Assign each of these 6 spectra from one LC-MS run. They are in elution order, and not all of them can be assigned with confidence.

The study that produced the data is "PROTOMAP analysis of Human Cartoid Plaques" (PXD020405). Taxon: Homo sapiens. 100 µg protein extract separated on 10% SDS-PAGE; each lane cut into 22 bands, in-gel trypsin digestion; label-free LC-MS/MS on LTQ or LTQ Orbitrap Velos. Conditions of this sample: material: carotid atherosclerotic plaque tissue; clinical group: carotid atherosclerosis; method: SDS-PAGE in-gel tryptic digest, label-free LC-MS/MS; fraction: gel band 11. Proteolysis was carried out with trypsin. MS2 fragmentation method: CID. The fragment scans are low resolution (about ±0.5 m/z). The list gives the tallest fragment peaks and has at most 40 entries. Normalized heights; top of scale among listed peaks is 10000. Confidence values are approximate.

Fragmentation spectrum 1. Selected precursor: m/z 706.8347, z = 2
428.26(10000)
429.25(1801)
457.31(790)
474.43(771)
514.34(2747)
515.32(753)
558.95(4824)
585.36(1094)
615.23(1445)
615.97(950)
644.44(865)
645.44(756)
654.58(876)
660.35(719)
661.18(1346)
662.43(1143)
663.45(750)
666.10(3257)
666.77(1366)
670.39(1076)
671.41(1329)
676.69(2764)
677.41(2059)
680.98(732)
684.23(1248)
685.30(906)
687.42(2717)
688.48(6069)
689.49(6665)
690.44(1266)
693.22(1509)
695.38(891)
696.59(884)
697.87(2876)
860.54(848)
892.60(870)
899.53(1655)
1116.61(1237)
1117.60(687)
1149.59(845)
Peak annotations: 474.43 y4 | 644.44 y6 +GI | 860.54 y8 +SE | 457.31 y4-NH3 | 1149.59 b11-H2O | 697.87 p-H2O++
Best candidate: [Formyl]-HGNTDSEGIVEVK [very weak]

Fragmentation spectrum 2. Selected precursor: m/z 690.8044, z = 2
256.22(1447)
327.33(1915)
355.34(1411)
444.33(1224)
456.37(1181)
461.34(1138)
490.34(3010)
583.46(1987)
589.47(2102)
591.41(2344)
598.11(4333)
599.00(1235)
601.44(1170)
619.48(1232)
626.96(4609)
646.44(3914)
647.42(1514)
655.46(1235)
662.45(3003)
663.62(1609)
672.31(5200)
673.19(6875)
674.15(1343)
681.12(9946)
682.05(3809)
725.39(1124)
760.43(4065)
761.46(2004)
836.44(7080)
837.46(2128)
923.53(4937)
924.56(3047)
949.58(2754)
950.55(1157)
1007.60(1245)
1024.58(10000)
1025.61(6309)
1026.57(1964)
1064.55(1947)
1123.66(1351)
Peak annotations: 444.33 y3 +C[Carbamidomethyl]HK | 591.41 y4 +F | 662.45 y5 +A | 836.44 y6 +C[Propionamide] | 949.58 y7 +I | 1064.55 y8 +D | 583.46 y9++ +T | 626.96 y10++ +S | 663.62 y5 isotope | 837.46 y6 isotope | 950.55 y7 isotope
Best candidate: GASTDIC[Propionamide]AFC[Carbamidomethyl]HK [moderate]

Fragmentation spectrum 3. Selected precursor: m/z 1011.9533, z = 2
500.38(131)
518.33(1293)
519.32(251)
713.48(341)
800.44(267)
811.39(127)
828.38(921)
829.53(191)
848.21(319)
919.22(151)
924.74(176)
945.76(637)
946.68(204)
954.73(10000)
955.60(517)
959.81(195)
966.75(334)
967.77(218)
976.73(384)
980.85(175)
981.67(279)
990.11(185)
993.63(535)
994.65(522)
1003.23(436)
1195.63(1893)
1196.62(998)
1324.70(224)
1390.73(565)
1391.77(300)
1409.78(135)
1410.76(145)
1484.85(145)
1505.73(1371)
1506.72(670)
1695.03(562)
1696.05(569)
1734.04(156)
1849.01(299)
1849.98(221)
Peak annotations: 518.33 y4 | 1195.63 y9 | 1324.70 y10 +E | 1695.03 y13 +PLC[Carbamidomethyl] | 848.21 y13++ | 954.73 y15++ +GR | 828.38 b7 | 1390.73 b11 | 1505.73 b12 +D | 1849.01 b15 +TLE | 945.76 y15-H2O++ | 811.39 b7-NH3 | 800.44 a7 | 1003.23 p-H2O++ | 519.32 y4 isotope | 829.53 b7 isotope | 1196.62 y9 isotope | 1391.77 b11 isotope | 1506.72 b12 isotope | 1696.05 y13 isotope | 1849.98 b15 isotope
Best candidate: DGRPLC[Carbamidomethyl]EPC[Propionamide]YQDTLER [moderate]

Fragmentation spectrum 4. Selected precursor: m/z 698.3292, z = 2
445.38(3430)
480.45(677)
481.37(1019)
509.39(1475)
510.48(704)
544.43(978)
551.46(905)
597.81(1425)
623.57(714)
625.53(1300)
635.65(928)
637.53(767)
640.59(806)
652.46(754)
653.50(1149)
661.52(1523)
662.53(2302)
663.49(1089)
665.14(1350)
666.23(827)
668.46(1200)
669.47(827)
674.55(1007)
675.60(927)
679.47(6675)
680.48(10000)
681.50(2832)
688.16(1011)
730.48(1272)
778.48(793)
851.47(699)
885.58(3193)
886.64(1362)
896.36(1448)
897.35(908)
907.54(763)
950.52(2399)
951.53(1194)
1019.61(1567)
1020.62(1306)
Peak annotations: 778.48 y6 | 907.54 y7 +E
Best candidate: FIDLESDNLC[Propionamide]R [very weak]

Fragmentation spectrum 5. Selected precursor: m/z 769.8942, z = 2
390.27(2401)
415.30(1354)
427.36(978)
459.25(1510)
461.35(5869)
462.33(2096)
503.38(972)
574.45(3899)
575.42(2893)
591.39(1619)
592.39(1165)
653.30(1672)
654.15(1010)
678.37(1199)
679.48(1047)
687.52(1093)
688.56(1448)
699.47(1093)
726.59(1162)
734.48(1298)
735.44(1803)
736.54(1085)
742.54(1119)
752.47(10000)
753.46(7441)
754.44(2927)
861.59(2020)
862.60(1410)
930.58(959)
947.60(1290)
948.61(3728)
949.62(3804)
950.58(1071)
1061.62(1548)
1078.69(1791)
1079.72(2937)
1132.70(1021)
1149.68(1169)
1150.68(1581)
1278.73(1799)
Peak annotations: 390.27 y3 +QSR | 461.35 y4 +A | 574.45 y5 +L | 687.52 y6 +I | 861.59 y8 +SS | 948.61 y9 +S | 726.59 y13++ | 591.39 b5 | 678.37 b6 +S | 1078.69 b10 | 1149.68 b11 +A | 930.58 y9-H2O | 947.60 b9-H2O | 1132.70 b11-NH3 | 1061.62 y10 or b10-NH3 | 462.33 y4 isotope | 862.60 y8 isotope
Best candidate: SFQDLSSSILAQSR [very strong]
Precursor error: +0.1 ppm; Explained intensity: 40%; Source protein: Perilipin-3 (PLIN3, O60664); Location: 378-391

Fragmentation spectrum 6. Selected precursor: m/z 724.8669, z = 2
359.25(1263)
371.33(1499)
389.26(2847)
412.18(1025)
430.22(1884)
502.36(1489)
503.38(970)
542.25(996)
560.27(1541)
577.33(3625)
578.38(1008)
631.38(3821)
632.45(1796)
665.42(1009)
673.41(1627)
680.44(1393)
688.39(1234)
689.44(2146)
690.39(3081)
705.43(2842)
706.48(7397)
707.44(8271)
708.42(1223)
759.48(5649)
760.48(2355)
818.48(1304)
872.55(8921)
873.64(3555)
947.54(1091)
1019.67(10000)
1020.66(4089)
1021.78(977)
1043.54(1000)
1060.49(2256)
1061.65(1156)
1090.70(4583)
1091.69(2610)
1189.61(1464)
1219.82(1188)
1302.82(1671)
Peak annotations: 389.26 y3 +ELK | 502.36 y4 +L | 631.38 y5 +E | 759.48 y6 +Q | 872.55 y7 +L | 1019.67 y8 +F | 1090.70 y9 +A | 1219.82 y10 +E | 359.25 b3 +NN[Deamidated]E | 430.22 b4 +A | 577.33 b5 +F | 690.39 b6 +L | 818.48 b7 +Q | 947.54 b8 +E | 1060.49 b9 +L | 1189.61 b10 +E | 1302.82 b11 +L | 412.18 b4-H2O | 560.27 b5-NH3 | 673.41 b6-NH3 | 1043.54 b9-NH3 | 371.33 y3-H2O or y6-H2O++ | 578.38 b5 isotope | 632.45 y5 isotope | 760.48 y6 isotope | 873.64 y7 isotope | 1020.66 y8 isotope | 1061.65 b9 isotope | 1091.69 y9 isotope
Best candidate: NN[Deamidated]EAFLQELELK [weak] / N[Deamidated]NEAFLQELELK [weak]
Source protein: CCN family member 3 (CCN3, P48745); Location: 340-351